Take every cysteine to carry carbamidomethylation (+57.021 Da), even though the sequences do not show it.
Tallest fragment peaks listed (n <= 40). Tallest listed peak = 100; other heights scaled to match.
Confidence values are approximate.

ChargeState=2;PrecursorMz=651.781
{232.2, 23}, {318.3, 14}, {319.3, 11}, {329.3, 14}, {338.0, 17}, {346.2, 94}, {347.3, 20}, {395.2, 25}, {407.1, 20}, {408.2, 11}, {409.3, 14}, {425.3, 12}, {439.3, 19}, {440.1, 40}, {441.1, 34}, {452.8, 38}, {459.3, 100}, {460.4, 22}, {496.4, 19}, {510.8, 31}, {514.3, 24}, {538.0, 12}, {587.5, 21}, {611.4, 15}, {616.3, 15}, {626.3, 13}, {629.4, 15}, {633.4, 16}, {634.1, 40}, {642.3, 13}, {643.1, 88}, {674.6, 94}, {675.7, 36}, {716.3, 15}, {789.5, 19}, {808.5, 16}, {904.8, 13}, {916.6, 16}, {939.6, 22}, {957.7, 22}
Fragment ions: 459.3 y4, 674.6 y6, 346.2 y3, 643.1 precursor-H2O(2+), 452.8 y8(2+), 675.7 y6 iso1, 395.2 y7(2+), 514.3 b5, 232.2 y2, 460.4 y4 iso1, 587.5 y5, 496.4 b5-H2O, 789.5 y7, 338.0 y6(2+), 611.4 b6-H2O, 716.3 b7, 629.4 b6
First choice: [Gln->pyro-Glu]-QGDDDDSKINGR
Reliability: secure
Alternatives: n/a
Mods: cyclisation to pyroglutamate on the N-terminus
Elemental formula: C50H79N17O24
Explained intensity: 60%
Bond coverage: 7 of 11
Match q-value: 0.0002
Protein match: Pumilio homolog 2 (PUM2, Q8TB72)
Protein's organism: Homo sapiens
Observed mass: 1301.547 Da
Residues the ladder does not order: Q1-D4, G11-R12

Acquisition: Organism(s): Homo sapiens. The study looks for proteins, especially RNA degradation factors, that bind to the human Pumilio proteins PUM1 and PUM2. FLAG-tagged Pumilio proteins were immunoprecipitated from human cells and the co-purifying proteins were identified by mass spectrometry. The sample: extract: FLAG immunoprecipitate. Peptides were produced with trypsin as the protease. Which instrument? LTQ Orbitrap XL. MS2 resolution: low (0.5 m/z tolerance).